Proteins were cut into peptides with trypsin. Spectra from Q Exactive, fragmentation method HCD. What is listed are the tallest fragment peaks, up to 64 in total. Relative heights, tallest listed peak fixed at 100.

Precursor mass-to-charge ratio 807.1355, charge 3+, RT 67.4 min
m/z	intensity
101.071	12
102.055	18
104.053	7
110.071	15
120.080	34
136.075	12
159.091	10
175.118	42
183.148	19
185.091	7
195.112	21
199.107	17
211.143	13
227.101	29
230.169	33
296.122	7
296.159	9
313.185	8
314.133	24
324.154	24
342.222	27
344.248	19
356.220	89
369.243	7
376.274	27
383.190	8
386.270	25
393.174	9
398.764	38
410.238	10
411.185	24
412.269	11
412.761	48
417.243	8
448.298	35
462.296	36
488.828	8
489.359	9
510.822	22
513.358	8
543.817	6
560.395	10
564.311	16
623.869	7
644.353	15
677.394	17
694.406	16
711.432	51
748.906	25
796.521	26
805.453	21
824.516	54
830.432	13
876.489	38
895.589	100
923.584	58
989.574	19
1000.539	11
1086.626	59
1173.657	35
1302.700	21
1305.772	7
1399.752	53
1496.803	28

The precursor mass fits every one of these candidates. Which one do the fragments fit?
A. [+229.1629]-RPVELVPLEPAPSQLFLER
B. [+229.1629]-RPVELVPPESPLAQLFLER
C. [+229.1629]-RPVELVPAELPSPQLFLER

B, namely [+229.1629]-RPVELVPPESPLAQLFLER.

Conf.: secure
Fragment matches: Imm-Q = 101.07; Imm-E = 102.06; Imm-F = 120.08; y1 = 175.12; PL-CO internal = 183.15; SP internal = 185.09; PP internal = 195.11; PE-CO internal = 199.11; PL internal = 211.14; PE internal = 227.10; intact tag = 230.17; PES-H2O internal = 296.12; LAQ internal = 313.19; PES internal = 314.13; PPE internal = 324.15; b4 2+ = 356.22; b1 = 386.27; PLAQ internal = 410.24; PPES internal = 411.19; b5 2+ = 412.76; y3 = 417.24; b6 2+ = 462.30; b7 2+ = 510.82; y9 2+ = 543.82; y4 = 564.31; b9 2+ = 623.87; y5 = 677.39; b4-NH3 = 694.41; b4 = 711.43; y13 2+ = 748.91; a5 = 796.52; y6 = 805.45; b5 = 824.52; y7 = 876.49; a6 = 895.59; b6 = 923.58; y8 = 989.57; y9 = 1086.63; y10 = 1173.66; y11 = 1302.70; y12 = 1399.75; y13 = 1496.80